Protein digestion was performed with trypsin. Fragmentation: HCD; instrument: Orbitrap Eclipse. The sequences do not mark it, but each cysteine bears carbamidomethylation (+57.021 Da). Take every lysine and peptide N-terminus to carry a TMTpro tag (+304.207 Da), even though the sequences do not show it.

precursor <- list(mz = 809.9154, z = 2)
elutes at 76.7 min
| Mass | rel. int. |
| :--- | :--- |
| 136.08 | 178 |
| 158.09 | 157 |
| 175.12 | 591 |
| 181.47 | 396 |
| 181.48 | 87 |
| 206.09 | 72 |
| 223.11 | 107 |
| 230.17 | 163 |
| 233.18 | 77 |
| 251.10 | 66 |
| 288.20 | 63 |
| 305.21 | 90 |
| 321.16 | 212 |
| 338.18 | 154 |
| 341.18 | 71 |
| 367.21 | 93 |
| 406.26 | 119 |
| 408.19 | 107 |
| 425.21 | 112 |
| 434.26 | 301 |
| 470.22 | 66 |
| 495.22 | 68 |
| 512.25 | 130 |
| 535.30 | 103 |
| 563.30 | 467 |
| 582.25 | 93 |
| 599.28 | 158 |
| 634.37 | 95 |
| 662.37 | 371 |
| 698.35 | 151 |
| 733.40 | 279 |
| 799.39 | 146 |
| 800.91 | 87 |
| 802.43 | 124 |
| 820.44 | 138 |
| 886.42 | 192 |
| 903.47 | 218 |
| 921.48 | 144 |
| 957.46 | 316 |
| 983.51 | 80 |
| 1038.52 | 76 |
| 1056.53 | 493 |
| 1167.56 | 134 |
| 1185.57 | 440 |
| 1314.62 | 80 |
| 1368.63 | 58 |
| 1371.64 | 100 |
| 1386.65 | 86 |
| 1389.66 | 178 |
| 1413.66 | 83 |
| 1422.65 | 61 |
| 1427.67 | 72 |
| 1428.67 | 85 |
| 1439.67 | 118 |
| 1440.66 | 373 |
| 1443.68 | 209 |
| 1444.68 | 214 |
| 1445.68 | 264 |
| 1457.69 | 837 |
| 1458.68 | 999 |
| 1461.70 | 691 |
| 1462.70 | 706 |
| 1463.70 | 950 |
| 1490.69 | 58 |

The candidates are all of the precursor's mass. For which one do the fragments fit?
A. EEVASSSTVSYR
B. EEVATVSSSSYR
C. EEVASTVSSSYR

C, namely EEVASTVSSSYR. b and y ions matched to peaks: 13 for A, 13 for B and 17 for C.

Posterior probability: 99%
Fragment assignments: 175.12 = y1, 338.18 = y2, 425.21 = y3, 512.25 = y4, 599.28 = y5, 698.35 = y6, 799.39 = y7, 886.42 = y8, 957.46 = y9, 1056.53 = y10, 1185.57 = y11, 434.26 = b1, 563.30 = b2, 662.37 = b3, 733.40 = b4, 820.44 = b5, 921.48 = b6, 158.09 = y1-NH3, 321.16 = y2-NH3, 408.19 = y3-NH3, 495.22 = y4-NH3, 582.25 = y5-NH3, 470.22 = y9-H2O^2, 1038.52 = y10-H2O, 1167.56 = y11-H2O, 802.43 = b5-H2O, 903.47 = b6-H2O, 406.26 = a1, 535.30 = a2, 634.37 = a3, 800.91 = precursor-H2O^2, 223.11 = int. SY-CO, 251.10 = int. SY, 136.08 = immonium Y, 305.21 = whole tag